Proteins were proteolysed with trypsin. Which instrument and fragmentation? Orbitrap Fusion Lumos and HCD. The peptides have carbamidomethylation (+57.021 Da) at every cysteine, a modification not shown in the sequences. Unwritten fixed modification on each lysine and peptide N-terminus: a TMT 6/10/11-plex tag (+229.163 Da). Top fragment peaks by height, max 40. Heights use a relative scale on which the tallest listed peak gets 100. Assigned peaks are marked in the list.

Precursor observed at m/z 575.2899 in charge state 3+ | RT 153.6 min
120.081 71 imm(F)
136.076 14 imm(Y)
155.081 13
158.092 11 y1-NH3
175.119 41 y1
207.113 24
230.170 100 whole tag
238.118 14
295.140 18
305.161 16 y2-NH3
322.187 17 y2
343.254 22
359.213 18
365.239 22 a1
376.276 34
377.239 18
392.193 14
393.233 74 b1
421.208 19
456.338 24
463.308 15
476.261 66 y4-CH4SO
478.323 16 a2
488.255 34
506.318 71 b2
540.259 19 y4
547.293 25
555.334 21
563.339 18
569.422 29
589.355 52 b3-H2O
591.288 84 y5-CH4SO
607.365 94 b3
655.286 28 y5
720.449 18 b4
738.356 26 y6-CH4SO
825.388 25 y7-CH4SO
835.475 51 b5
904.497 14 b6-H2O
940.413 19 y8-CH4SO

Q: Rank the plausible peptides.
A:
- YLTLDSFDAM[Oxidation]FR	confident, 99%

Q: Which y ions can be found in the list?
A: y1, y2, y4 and y5.

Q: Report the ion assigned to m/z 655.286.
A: m/z 655.286 is labelled y5, which refers to the last 5 residues (DAMFR), charge 1+.